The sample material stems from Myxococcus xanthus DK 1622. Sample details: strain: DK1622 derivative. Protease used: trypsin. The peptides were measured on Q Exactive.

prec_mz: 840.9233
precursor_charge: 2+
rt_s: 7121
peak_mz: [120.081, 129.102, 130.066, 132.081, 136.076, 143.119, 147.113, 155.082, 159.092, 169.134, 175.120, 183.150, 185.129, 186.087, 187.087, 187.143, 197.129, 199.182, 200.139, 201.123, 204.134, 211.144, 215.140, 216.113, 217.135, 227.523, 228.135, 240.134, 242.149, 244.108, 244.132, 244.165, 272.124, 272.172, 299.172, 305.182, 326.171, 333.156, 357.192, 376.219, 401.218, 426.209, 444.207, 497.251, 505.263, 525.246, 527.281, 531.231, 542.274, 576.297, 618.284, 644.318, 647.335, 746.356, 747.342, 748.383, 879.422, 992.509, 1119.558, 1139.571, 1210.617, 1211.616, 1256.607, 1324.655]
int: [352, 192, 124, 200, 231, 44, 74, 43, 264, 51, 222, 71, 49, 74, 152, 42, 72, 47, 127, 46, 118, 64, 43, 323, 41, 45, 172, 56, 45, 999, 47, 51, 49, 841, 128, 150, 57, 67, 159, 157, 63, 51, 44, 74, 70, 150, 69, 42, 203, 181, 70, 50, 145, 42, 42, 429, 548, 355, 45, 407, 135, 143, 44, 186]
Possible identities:
* GWLNAFLMTAAEATGK [99%]
Chemical formula: C76H117N19O22S; Theoretical neutral mass: 1679.8341 Da; Precursor mass error: -1.2 ppm; Order not fixed by the main ion series: G1-W2
Identified fragments:
147.113 → y1
204.134 → y2
305.182 → y3
376.219 → y4
505.263 → y5
576.297 → y6
647.335 → y7
748.383 → y8
879.422 → y9
992.509 → y10
1139.571 → y11
1210.617 → y12
1324.655 → y13
244.108 → b2
357.192 → b3
542.274 → b5
129.102 → y1-H2O
525.246 → b5-NH3
216.113 → a2
186.087 → internal NA
200.139 → internal LN-CO
228.135 → internal LN
272.124 → internal AAE
299.172 → internal LNA
333.156 → internal NAF
120.081 → imm. F
159.092 → imm. W
1211.616 → y12 isotope
Probable co-eluting peptide: YWGEPIPIYFPVELAEGSSDPR (3+, m/z 841.41): y1 175.120, y2 272.172, y6 618.284, b6 746.356, b9 1119.558, y12 1256.607